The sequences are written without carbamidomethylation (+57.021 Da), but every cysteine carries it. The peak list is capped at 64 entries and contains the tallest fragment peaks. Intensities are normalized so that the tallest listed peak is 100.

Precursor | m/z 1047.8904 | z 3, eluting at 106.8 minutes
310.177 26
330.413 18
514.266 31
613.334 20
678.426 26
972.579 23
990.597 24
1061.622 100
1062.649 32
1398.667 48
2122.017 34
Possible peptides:
* ILVEHALTLAPGLTTNVNEQNTQAVGFYK (about even, 60%)
* something else (about even, 40%)
Matched peaks:
mz,ion
310.177,y_2 +YK
514.266,y_4 +GF
613.334,y_5 +V
1398.667,y_12
990.597,b_9
972.579,b_9-H2O

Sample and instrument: The sample is from Salmonella enterica subsp. enterica serovar Typhimurium str. 14028S. Late-log cells lysed in 9.3 M urea; DTT reduction, iodoacetamide alkylation, LysC/trypsin digestion; nano-LC on PepMap C18 (50 cm, 180 min gradient) with Q Exactive Plus, data-dependent MS/MS, label-free quantification. Experimental condition: strain: 14028s (NCTC 12023); genotype: wild type; material: whole cell lysate; treatment: growth temperature 20 °C; medium: LB medium. Proteolysis: trypsin.